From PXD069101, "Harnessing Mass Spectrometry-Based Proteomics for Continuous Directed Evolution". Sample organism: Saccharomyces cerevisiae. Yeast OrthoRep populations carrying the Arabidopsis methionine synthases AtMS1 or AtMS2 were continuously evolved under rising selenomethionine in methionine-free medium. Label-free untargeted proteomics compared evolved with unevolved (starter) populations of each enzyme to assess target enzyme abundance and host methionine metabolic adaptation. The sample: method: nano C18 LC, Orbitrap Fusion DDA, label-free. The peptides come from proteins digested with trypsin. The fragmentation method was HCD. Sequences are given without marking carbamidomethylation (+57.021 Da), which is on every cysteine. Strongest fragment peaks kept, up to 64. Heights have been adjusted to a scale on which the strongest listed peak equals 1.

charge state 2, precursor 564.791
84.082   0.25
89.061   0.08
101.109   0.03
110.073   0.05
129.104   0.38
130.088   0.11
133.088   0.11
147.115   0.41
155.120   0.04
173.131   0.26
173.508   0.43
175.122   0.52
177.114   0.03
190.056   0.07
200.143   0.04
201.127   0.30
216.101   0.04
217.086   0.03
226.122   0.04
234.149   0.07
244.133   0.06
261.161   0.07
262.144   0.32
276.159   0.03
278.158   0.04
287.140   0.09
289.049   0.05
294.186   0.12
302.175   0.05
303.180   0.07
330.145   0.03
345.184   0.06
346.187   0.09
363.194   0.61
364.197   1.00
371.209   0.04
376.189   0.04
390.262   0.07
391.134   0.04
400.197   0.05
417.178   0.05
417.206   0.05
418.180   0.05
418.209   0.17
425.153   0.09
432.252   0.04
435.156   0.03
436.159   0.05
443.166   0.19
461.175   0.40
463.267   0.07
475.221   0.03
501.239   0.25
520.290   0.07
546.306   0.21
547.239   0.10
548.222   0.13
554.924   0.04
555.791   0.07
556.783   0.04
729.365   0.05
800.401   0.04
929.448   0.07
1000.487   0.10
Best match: KAEATGEAHSK (very likely)
Share of listed intensity explained: 20%
Bond coverage: 7 of 10
Source protein: Uncharacterized protein YPR148C (YPR148C, Q06523)
Protein positions: 290-300
Organism: Saccharomyces cerevisiae
Observed mass: 1127.567 Da
Peak assignments:
147.115	y1+
234.149	y2+
371.209	y3+
729.365	y7+
800.401	y8+
929.448	y9+
1000.487	y10+
200.143	b2+
129.104	y1-H2O+
130.088	y1-NH3+
101.109	a1+
555.791	p-H2O++
84.082	immonium K-NH3
110.073	immonium H